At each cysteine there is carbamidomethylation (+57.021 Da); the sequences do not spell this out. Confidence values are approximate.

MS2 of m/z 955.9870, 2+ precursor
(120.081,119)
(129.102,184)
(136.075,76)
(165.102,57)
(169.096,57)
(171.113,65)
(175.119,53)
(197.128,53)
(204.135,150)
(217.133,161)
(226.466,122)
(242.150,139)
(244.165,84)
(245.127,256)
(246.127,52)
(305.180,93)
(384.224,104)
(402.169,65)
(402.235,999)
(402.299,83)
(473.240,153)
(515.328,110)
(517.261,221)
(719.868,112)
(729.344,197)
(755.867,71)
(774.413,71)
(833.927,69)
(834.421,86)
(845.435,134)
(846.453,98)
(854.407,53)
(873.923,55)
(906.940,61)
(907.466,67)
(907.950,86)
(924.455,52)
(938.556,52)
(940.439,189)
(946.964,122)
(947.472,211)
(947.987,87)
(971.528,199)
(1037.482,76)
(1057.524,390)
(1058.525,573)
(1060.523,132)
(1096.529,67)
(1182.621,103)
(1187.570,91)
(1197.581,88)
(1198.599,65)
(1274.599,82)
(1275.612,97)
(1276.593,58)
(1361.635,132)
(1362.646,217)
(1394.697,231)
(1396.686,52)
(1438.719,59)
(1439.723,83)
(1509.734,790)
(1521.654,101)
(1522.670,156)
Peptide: PFIDQLTRPNPDDPTGK
Confidence: 0.99
Mods: none; Molecular formula: C84H131N23O28; Calculated monoisotopic mass: 1909.9534 Da; Precursor mass error: +3.2 ppm; Bonds covered: 11 of 16; Observed mass: 1909.959 Da; Order taken from the database: I3-D4, Q5-L6, P9-N10, P11-D12, G16-K17
Assignments:
mz,ion
204.135,y2
305.180,y3
402.235,y4
517.261,y5
729.344,y7
940.439,y9
1096.529,y10
1197.581,y11
1438.719,y13
719.868,y13(2+)
833.927,y15(2+)
907.466,y16(2+)
245.127,b2
473.240,b4
971.528,b8
1182.621,b10
1394.697,b12
1509.734,b13
854.407,b15(2+)
129.102,y1-18
384.224,y4-18
873.923,b16-18(2+)
217.133,a2
946.964,parent-18(2+)
947.472,parent-17(2+)
242.150,int. QL
120.081,F immonium
834.421,y15(2+) 13C
1439.723,y13 13C

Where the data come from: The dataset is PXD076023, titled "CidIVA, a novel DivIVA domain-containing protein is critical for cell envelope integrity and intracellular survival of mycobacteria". Conditions of this sample: organism: Mycobacterium smegmatis; material: cell lysate immunoprecipitate; treatment: anti-FLAG pull-down; time: 12 h growth. Digestion was done with trypsin. Mass spectrometer: orbitrap. Fragmentation method: HCD.